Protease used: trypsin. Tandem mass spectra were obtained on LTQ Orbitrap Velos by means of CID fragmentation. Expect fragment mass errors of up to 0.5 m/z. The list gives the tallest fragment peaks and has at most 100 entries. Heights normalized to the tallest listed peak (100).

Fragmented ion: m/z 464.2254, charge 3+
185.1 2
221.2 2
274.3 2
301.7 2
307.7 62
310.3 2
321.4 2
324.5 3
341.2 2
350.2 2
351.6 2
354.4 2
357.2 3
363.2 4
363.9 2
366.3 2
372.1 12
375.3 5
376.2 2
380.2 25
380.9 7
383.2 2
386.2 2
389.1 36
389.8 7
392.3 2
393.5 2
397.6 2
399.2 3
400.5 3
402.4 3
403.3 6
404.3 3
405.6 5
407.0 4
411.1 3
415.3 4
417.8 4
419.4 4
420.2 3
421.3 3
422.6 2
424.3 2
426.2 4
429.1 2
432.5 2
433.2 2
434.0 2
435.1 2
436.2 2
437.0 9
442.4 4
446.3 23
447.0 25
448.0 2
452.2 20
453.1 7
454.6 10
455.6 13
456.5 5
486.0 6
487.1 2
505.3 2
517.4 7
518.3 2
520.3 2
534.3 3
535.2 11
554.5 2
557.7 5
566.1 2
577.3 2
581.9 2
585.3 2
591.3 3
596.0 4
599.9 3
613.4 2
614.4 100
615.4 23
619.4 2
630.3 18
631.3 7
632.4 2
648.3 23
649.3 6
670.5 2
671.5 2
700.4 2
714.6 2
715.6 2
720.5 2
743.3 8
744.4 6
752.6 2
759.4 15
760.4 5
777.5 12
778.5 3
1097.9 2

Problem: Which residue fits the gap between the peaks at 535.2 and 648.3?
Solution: Delta = 113.1; match: leucine or isoleucine (L/I) (residue mass 113.1).

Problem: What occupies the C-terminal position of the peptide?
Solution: Arginine, i.e. R.

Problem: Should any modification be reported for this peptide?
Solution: None to report.

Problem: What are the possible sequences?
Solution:
1. EAGYNIEPDQVR, probability 0.99

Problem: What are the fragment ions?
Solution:
307.7  y5^2
372.1  y6^2
380.2  b7-18^2
389.1  b7^2
403.3  b4-18
517.4  y4
535.2  b5
596.0  y10^2
614.4  y5
615.4  y5 iso1
630.3  b6-18
648.3  b6
649.3  b6 iso1
743.3  y6
759.4  b7-18
760.4  b7-18 iso1
777.5  b7
778.5  b7 iso1

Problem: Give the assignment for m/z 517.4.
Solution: Identity of m/z 517.4: y4 - the last 4 residues (DQVR), charge 1+.

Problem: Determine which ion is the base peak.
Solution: Peak m/z 614.4 -> y5: the last 5 residues (PDQVR), charge 1+.

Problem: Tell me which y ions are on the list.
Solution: y4, y5, y6 and y10.